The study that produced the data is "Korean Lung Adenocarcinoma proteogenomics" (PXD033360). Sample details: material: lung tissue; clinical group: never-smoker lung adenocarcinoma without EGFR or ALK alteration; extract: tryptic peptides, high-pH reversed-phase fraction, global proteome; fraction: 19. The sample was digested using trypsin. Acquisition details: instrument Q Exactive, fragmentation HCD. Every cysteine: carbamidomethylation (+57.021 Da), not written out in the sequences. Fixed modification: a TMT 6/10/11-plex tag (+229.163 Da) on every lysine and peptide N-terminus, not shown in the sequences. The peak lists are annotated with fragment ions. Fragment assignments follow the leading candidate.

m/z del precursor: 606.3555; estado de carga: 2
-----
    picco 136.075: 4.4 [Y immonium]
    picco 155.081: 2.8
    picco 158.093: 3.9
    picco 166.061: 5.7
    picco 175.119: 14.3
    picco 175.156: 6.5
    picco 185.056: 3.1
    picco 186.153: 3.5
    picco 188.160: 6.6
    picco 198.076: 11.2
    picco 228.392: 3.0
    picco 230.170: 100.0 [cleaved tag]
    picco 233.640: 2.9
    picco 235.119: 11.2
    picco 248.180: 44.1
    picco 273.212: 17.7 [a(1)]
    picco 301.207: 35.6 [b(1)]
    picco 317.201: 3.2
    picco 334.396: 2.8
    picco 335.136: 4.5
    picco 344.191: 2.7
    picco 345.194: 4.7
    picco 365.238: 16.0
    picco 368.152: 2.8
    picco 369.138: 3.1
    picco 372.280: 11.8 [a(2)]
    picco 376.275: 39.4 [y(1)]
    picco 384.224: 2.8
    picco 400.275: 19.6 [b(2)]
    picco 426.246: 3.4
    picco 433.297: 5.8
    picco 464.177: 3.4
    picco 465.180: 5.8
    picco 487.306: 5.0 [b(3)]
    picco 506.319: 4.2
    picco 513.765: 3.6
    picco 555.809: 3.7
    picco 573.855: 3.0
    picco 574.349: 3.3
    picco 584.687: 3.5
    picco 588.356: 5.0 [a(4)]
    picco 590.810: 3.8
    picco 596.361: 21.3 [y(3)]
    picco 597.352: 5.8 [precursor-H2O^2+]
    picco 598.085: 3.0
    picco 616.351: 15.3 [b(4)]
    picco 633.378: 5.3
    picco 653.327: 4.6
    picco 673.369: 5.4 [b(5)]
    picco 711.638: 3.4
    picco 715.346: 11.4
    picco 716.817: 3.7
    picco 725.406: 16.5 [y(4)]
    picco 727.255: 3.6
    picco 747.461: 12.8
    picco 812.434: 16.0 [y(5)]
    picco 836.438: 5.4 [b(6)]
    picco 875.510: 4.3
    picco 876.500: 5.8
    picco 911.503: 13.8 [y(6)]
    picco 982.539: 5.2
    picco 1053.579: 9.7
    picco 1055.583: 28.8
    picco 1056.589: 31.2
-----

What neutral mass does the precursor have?
The neutral mass is 1210.696 Da, from (m/z − 1.00728) × 2.

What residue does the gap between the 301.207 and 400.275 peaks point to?
Gap of 99.068 observed, consistent with residue mass 99.068 for valine (V).

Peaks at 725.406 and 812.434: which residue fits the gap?
The residue mass of serine (S) is 87.032, which matches the gap of 87.028.

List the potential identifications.
AVSEGYK [0.99]

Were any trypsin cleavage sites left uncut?
No missed cleavages.

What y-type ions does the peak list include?
y1, y3, y4, y5 and y6.

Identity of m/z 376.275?
The peak at m/z 376.275 is the ion y(1), which here means the last residue (K), charge 1+.